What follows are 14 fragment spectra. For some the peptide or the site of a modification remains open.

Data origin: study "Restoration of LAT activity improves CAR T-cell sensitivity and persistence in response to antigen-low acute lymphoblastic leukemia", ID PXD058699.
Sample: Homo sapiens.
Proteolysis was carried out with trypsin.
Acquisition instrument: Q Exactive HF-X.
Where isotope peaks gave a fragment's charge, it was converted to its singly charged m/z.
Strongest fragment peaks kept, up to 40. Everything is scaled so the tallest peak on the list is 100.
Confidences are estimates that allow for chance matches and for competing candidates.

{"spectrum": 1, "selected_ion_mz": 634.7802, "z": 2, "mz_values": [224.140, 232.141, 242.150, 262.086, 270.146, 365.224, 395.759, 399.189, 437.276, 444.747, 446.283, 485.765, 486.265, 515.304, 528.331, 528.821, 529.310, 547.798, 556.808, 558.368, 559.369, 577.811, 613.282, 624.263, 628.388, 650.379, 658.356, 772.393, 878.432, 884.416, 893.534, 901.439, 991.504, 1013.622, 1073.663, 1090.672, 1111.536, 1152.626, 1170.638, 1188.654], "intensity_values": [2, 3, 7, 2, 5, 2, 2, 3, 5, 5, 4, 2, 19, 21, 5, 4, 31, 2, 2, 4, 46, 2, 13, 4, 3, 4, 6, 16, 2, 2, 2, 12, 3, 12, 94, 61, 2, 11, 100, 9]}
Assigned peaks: y2+ (232.141), b3-H3PO4+ (270.146), b4-H3PO4+ (399.189), y5+ (529.310), y6+ (658.356), y7+ (772.393), y8-NH3+ (884.416), y8+ (901.439)
Peptide call: S[+79.9663]SLENEPSLGR [uncertain, 55%] or SS[+79.9663]LENEPSLGR [outside chance, 35%]
From protein: N-acetyltransferase ESCO2 (ESCO2, Q56NI9)
Neutral mass: 1267.546 Da

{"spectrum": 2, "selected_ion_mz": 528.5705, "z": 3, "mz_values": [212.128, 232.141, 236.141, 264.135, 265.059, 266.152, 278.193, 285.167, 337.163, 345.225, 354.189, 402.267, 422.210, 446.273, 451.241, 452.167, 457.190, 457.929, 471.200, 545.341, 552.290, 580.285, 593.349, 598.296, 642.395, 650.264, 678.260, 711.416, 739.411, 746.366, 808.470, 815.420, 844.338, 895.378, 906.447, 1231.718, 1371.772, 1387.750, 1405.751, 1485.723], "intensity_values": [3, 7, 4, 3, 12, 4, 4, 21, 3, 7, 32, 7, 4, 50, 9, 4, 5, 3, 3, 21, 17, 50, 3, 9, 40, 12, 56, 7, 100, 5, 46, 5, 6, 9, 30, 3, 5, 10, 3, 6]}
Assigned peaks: y2+ (232.141), int(S[+79.9663]P) (265.059), b2+ (285.167), y3+ (345.225), b3-H3PO4+ (354.189), y4+ (446.273), b4-H3PO4+ (451.241), b3+ (452.167), b8-H3PO4++ (471.200), y5+ (545.341), b5-H3PO4+ (580.285), y6+ (642.395), a5+ (650.264), b5+ (678.260), y7-H3PO4+ (711.416), y8-H3PO4+ (808.470), b7-H3PO4+ (844.338), y8+ (906.447)
Peptide call: RQS[+79.9663]PEPS[+79.9663]PVTLGR [secure, 99%]
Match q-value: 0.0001
From protein: Bromodomain adjacent to zinc finger domain protein 1A (BAZ1A, Q9NRL2)
Neutral mass: 1582.690 Da
Order not shown by the fragments: R1-Q2, P4-E5, P6-S7, G12-R13

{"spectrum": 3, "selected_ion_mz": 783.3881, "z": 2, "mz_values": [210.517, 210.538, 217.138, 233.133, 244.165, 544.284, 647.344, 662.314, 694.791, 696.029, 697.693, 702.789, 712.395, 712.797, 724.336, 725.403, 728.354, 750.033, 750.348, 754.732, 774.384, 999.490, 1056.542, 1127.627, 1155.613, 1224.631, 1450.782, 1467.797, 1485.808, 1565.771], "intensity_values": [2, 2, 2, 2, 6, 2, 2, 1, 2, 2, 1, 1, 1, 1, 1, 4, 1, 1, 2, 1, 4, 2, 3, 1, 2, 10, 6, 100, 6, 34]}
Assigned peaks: y2+ (244.165), b6+ (544.284), parent-H2O++ (774.384), b12+ (1056.542), b13+ (1155.613), b14-H3PO4+ (1224.631), parent+ (1565.771)
Peptide call: RASAGTPSLSAGVS[+79.9663]PK [probable, 90%]
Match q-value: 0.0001
From protein: Histone-lysine N-methyltransferase, H3 lysine-79 specific (DOT1L, Q8TEK3)
Neutral mass: 1564.762 Da
Order not shown by the fragments: R1-T6, P7-G12, P15-K16

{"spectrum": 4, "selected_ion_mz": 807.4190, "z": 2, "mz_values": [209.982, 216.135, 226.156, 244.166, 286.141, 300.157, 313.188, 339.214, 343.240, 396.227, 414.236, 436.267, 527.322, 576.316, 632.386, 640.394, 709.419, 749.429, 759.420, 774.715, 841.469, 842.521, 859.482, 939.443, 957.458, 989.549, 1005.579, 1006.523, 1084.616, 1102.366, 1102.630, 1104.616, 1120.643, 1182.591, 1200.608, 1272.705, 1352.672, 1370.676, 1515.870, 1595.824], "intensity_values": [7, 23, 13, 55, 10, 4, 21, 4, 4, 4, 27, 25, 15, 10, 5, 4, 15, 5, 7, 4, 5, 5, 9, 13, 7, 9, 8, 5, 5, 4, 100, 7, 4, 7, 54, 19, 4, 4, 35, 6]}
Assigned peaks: int(SK) (216.135), y2-H2O+ (226.156), y2+ (244.166), b3+ (286.141), int(PSK) (313.188), y3+ (343.240), b4-H2O+ (396.227), b4+ (414.236), y5+ (527.322), b10-H3PO4+ (989.549), y10-H3PO4+ (1005.579), y11-H3PO4+ (1102.630), y11-H2O+ (1182.591), y11+ (1200.608), b13-H3PO4+ (1272.705), b13-H2O+ (1352.672), b13+ (1370.676)
Peptide call: TPSKPPAQLS[+79.9663]PSVPK [secure, 99%]
From protein: DNA repair protein XRCC1 (XRCC1, P18887)
Neutral mass: 1612.823 Da
Order not shown by the fragments: T1-S3, P5-S10, P11-S12, P14-K15

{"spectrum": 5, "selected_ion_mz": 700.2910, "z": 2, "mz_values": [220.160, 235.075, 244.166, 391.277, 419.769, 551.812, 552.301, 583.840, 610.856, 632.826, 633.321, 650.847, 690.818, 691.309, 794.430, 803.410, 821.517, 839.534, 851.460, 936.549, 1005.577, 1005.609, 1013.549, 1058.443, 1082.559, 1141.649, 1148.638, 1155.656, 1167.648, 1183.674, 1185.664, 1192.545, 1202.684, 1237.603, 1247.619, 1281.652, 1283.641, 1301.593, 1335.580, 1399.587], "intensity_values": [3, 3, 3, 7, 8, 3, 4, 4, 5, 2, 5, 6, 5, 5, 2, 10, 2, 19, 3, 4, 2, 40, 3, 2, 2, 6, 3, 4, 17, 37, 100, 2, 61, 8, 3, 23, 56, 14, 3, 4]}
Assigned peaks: b2+ (235.075), y2+ (244.166), y7-H3PO4+ (794.430), y8-H3PO4+ (851.460), b10-H3PO4+ (1058.443)
Peptide call: M[+15.9949]SSEGPPRMS[+79.9663]PK [probable, 85%] or none of these [outside chance, 15%]
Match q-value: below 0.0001
From protein: Ataxin-2 (ATXN2, Q99700)
Neutral mass: 1398.567 Da
Order not shown by the fragments: M1-S2, S3-S10, P11-K12

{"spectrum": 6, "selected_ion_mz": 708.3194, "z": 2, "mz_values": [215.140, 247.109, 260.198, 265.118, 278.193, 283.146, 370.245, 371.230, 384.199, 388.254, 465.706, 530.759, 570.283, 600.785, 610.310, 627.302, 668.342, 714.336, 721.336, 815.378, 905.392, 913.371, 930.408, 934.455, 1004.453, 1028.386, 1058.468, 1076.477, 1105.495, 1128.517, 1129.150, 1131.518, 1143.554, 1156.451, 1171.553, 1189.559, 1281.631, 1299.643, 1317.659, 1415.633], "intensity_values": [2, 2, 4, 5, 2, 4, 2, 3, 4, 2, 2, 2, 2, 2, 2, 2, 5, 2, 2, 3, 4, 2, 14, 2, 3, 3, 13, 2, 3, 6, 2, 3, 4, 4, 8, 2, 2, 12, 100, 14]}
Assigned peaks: y2+ (260.198), y3-H2O+ (370.245), y3-NH3+ (371.230), b4-H3PO4+ (384.199), y3+ (388.254), b9-H3PO4++ (465.706), b5-H3PO4+ (570.283), b6-H3PO4+ (627.302), b7-H3PO4+ (714.336), b8-H3PO4+ (815.378), b8+ (913.371), b9-H3PO4+ (930.408), y8+ (934.455), b9+ (1028.386), b10-H3PO4+ (1058.468), b10+ (1156.451), b11-H3PO4+ (1171.553), parent+ (1415.633)
Peptide call: RSAS[+79.9663]WGSTDQLK [favoured, 70%] or RS[+79.9663]ASWGSTDQLK [outside chance, 25%]
From protein: Protein FAM117B (FAM117B, Q6P1L5)
Neutral mass: 1414.624 Da

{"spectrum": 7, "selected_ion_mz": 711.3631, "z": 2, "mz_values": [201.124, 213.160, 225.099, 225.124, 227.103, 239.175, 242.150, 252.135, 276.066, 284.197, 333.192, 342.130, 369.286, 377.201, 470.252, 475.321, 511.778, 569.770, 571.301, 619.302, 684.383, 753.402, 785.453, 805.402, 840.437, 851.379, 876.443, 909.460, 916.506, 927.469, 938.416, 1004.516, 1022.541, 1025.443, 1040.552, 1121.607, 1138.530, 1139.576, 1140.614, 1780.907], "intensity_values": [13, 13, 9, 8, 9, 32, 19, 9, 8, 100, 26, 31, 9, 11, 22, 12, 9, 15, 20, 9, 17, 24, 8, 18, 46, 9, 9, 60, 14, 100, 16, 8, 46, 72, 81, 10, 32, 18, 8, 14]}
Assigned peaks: int(LS) (201.124), int(VL) (213.160), b3+ (284.197), y2+ (333.192), y6-H3PO4++ (377.201), y3+ (470.252), y9++ (569.770), y4+ (571.301), y10++ (619.302), y5+ (684.383), y6-H3PO4+ (753.402), y7-H3PO4+ (840.437), y6+ (851.379), y8-H3PO4+ (927.469), y7+ (938.416), y8+ (1025.443), y9-H3PO4+ (1040.552), y9+ (1138.530)
Peptide call: LAVLSSS[+79.9663]LTHWK [secure, 99%]
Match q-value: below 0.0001
From protein: Ragulator complex protein LAMTOR1 (LAMTOR1, Q6IAA8)
Neutral mass: 1420.712 Da
Order not shown by the fragments: L1-A2, W11-K12

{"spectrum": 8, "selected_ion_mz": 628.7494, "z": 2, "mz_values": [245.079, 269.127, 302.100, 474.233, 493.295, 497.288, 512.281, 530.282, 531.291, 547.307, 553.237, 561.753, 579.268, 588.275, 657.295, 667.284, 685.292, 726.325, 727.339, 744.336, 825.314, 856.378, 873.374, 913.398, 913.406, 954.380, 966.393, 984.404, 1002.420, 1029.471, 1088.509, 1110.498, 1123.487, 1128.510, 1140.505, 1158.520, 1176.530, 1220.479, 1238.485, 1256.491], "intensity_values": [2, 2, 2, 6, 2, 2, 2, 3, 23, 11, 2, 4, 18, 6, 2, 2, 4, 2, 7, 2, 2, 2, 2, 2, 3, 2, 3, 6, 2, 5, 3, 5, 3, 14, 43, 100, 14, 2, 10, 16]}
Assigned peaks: b2-NH3+ (269.127), y4+ (474.233), y5+ (588.275), y6-H3PO4+ (657.295), b6-H3PO4+ (685.292), y7-H3PO4+ (744.336), y8-H3PO4+ (873.374), b9-H3PO4+ (984.404), y9-H3PO4+ (1029.471), parent+ (1256.491)
Peptide call: ERESS[+79.9663]NPSDR [favoured, 70%] or ERES[+79.9663]SNPSDR [outside chance, 20%]
From protein: RNA-binding motif protein, X-linked 2 (RBMX2, Q9Y388)
Neutral mass: 1255.484 Da

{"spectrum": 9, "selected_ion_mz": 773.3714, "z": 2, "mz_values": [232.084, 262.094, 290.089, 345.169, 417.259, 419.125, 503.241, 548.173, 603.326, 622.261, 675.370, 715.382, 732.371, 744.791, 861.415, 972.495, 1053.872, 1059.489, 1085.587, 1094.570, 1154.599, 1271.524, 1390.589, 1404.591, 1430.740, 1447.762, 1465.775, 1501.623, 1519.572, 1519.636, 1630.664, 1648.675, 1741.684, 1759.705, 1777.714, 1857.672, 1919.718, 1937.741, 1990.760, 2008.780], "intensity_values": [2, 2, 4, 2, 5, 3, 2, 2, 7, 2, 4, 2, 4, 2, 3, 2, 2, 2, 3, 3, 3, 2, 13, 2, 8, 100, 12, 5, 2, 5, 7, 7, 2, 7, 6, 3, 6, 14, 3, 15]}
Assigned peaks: y4+ (503.241), y9+ (972.495), y10+ (1085.587), y11-H3PO4+ (1154.599)
Peptide call: RHS[+79.9663]IAIGEVPAC[+57.0215]R [probable, 90%]
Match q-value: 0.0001
From protein: DEP domain-containing protein 1B (DEPDC1B, Q8WUY9)
Neutral mass: 1544.728 Da
Order not shown by the fragments: R1-S3, A5-V9, P10-R13

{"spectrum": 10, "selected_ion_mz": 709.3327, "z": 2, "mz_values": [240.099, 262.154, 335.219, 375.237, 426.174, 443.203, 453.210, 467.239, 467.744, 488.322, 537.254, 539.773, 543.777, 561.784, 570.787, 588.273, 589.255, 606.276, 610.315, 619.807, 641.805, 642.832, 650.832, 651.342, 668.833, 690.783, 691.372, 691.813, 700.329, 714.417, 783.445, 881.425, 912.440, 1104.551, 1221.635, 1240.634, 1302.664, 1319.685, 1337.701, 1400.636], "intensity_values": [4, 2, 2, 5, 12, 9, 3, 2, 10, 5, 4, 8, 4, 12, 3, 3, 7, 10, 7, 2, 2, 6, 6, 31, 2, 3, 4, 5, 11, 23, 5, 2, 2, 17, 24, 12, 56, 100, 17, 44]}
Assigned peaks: y2+ (262.154), y3+ (375.237), y4+ (488.322), b4+ (537.254), b5-H3PO4+ (606.276), parent-H2O++ (700.329), y6+ (714.417), y7-H3PO4+ (783.445), y7+ (881.425)
Peptide call: QHRDS[+79.9663]PEILSR [probable, 90%]
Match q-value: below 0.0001
From protein: Alsin (ALS2, Q96Q42)
Neutral mass: 1416.651 Da
Order not shown by the fragments: Q1-D4, P6-E7, S10-R11

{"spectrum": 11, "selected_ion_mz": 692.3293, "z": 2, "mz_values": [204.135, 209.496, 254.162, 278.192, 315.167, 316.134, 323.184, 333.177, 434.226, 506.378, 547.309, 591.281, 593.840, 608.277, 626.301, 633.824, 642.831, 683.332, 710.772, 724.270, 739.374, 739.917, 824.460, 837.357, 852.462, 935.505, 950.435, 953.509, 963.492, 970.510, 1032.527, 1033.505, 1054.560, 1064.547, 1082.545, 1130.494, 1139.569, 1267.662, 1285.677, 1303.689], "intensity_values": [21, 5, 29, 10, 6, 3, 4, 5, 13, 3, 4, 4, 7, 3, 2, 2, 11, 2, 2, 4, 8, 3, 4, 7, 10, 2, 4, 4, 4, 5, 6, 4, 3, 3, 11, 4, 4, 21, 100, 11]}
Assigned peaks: y2+ (204.135), b2+ (254.162), y3-H2O+ (315.167), b3-H3PO4+ (323.184), y3+ (333.177), y4+ (434.226), y5+ (547.309), parent-H2O++ (683.332), b6+ (724.270), b7-H3PO4+ (739.374), b7+ (837.357), b8-H3PO4+ (852.462), b8+ (950.435), b9-H3PO4+ (953.509), y9+ (963.492), y10-H3PO4+ (1032.527), b10-H3PO4+ (1082.545), y10+ (1130.494), b11-H3PO4+ (1139.569)
Peptide call: RPS[+79.9663]SSEIITEGK [probable, 85%] or RPSSS[+79.9663]EIITEGK [outside chance, 10%] or RPSS[+79.9663]SEIITEGK [outside chance, 5%]
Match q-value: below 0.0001
From protein: Sentrin-specific protease 7 (SENP7, Q9BQF6)
Neutral mass: 1382.644 Da
Order not shown by the fragments: R1-P2, S4-E6, G11-K12

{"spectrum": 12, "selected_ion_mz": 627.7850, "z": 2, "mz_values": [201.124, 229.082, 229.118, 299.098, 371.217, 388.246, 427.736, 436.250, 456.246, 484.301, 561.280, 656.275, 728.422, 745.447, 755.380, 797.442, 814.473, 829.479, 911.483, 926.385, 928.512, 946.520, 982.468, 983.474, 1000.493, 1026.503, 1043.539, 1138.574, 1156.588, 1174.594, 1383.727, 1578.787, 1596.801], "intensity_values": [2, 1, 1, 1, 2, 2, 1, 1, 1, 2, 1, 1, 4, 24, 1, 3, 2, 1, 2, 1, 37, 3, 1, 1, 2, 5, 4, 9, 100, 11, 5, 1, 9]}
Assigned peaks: y6+ (728.422), y7+ (829.479), b9-H3PO4+ (982.468), b9-H3PO4+ 13C (983.474)
Peptide call: S[+79.9663]EETLLTPER [probable, 90%]
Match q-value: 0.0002
From protein: Rho GTPase-activating protein 11A (ARHGAP11A, Q6P4F7)
Neutral mass: 1253.555 Da
Order not shown by the fragments: S1-E3, L5-R10

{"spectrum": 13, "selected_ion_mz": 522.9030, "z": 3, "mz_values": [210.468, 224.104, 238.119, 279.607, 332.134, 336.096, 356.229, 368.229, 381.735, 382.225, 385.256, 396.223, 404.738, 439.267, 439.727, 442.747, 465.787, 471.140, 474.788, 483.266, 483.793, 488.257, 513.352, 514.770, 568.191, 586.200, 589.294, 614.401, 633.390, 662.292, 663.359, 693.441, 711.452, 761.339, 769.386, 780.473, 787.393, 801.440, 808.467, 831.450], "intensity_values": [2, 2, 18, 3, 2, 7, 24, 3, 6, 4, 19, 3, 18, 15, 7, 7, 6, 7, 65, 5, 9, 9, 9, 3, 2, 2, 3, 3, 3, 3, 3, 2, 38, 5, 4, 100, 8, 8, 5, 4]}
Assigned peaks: b4-H2O+ (471.140), b5-H2O+ (568.191), b5+ (586.200), y5+ (589.294), y7-H2O+ (769.386), y7+ (787.393)
Peptide call: HS[+79.9663]PSPPPPTPTESR [uncertain, 45%] or HSPS[+79.9663]PPPPTPTESR [outside chance, 15%] or none of these [uncertain, 40%]
Neutral mass: 1565.687 Da

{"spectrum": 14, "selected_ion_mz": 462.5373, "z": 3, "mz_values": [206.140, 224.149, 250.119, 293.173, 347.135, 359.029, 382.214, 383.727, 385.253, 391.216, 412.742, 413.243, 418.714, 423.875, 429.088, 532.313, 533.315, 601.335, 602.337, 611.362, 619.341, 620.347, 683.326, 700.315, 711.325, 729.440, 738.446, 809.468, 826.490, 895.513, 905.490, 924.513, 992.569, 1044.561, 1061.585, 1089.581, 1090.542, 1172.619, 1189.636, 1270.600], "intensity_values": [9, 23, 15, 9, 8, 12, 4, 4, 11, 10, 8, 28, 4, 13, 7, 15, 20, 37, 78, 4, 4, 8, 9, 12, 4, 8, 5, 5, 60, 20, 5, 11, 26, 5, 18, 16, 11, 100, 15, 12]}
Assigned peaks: y3+ (385.253), y6+ (729.440), y7-NH3+ (809.468), y7+ (826.490), y8-H3PO4+ (895.513), y9-H3PO4+ (992.569), y9+ (1090.542)
Peptide call: QS[+79.9663]PS[+79.9663]PSTRPIR [secure, 99%]
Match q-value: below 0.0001
From protein: Serine/arginine repetitive matrix protein 1 (SRRM1, Q8IYB3)
Neutral mass: 1384.590 Da
Order not shown by the fragments: Q1-S2, P3-S4, S6-R8, P9-R11